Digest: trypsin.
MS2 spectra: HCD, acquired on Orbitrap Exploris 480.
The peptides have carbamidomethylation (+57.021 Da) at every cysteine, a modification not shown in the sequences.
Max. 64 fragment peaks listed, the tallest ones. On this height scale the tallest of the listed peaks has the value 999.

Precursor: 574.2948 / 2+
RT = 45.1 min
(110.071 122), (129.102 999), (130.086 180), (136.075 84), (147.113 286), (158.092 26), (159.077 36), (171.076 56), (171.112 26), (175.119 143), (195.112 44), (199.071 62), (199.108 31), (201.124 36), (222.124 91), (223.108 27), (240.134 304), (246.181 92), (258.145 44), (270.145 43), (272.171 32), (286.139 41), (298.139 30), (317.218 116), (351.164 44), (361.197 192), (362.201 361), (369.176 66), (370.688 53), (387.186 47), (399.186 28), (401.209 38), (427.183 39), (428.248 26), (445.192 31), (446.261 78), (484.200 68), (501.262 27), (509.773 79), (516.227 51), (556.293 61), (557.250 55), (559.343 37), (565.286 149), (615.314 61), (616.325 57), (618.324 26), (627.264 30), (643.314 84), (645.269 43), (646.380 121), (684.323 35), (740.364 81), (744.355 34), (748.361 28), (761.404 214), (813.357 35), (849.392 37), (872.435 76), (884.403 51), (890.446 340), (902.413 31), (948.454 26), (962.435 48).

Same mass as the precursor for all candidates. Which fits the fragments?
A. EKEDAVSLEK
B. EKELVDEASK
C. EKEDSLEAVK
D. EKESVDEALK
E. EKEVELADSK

Option: C; peptide: EKEDSLEAVK. The number of matched b and y ions is 8 for A, 6 for B, 12 for C, 6 for D and 6 for E.

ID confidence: very strong
Interpreted peaks: 129.102 y1-H2O, 130.086 y1-NH3, 147.113 y1, 171.112 AV internal, 201.124 SL internal, 240.134 b2-H2O, 246.181 y2, 258.145 b2, 317.218 y3, 369.176 b3-H2O, 387.186 b3, 428.248 y4-H2O, 445.192 EDSL internal, 446.261 y4, 484.200 b4-H2O, 501.262 y9-NH3++, 509.773 y9++, 559.343 y5, 565.286 precursor-H2O++, 646.380 y6, 684.323 b6-H2O, 761.404 y7, 813.357 b7-H2O, 872.435 y8-H2O, 884.403 b8-H2O, 890.446 y8, 902.413 b8